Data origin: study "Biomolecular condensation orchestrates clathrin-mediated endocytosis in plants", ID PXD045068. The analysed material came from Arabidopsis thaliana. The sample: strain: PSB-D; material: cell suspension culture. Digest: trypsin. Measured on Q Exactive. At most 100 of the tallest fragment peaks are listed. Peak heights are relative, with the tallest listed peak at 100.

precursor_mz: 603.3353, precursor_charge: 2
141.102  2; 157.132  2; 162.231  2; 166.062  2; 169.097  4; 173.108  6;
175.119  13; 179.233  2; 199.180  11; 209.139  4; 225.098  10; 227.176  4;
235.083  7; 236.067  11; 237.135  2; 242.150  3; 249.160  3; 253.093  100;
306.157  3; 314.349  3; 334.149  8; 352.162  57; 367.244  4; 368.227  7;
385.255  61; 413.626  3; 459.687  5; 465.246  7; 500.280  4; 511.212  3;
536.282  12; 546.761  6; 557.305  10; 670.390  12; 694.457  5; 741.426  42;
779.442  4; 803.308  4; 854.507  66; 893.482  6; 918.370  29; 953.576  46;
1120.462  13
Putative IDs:
* DHVIALGDPLR (0.99)
Modifications: none | Formula: C53H88N16O16 | Theoretical neutral mass: 1204.6564 Da | Explained intensity: 78% | Measured neutral mass: 1204.656 Da | Order not shown by the fragments: D1-H2, P9-L10
Fragment ions: b2 253.093, y8 854.507, y3 385.255, b3 352.162, y9 953.576, y7 741.426, y1 175.119, b5 536.282, y6 670.390, a2 225.098, y5 557.305, b3-H2O 334.149, y3-NH3 368.227, b4 465.246, b2-H2O 235.083, y3-H2O 367.244, int(HV-CO) 209.139, y4 500.280, int(ALG) 242.150, int(HV) 237.135